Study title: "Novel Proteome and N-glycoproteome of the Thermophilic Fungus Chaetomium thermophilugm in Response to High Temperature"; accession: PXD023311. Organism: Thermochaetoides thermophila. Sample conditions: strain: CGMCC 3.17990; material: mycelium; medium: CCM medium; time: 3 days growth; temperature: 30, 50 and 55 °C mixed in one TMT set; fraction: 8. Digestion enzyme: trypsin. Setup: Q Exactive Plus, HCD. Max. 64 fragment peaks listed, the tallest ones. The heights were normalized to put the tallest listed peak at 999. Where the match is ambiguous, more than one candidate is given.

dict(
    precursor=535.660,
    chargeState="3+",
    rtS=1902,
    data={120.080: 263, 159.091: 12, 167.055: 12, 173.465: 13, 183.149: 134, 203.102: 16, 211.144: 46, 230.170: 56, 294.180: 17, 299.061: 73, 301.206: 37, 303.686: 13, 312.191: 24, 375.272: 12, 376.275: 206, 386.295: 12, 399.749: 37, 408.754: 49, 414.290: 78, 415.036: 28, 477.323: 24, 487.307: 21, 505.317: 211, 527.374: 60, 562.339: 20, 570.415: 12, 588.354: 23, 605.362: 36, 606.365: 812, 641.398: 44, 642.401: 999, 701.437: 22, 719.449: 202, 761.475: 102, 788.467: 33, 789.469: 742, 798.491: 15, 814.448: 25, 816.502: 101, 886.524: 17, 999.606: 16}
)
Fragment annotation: [(376.275, "y1"), (505.317, "y2"), (606.365, "y3"), (303.686, "y3 2+"), (719.449, "y4"), (816.502, "y5"), (408.754, "y5 2+"), (301.206, "b1"), (414.290, "b2"), (527.374, "b3"), (642.401, "b4"), (789.469, "b5"), (886.524, "b6"), (999.606, "b7"), (487.307, "y2-H2O"), (588.354, "y3-H2O"), (701.437, "y4-H2O"), (798.491, "y5-H2O"), (399.749, "y5-H2O 2+"), (386.295, "a2"), (761.475, "a5"), (183.149, "int. PI-CO"), (211.144, "int. PI"), (294.180, "int. PIT-H2O"), (312.191, "int. PIT"), (120.080, "immonium F"), (230.170, "whole tag")]
Candidates, best first: {"[+229.1629]-ALLDFPITEK[+229.1629]": 0.99}
Modifications: a TMT 6/10/11-plex tag on the N-terminus and a TMT 6/10/11-plex tag on K10
Chemical formula: C70[13C]8H127N13[15N]2O20
Protein: KOW domain-containing protein (CTHT_0013660, G0S1H9)
Taxon: Chaetomium thermophilum
Observed mass: 1603.958 Da
Order taken from the database: none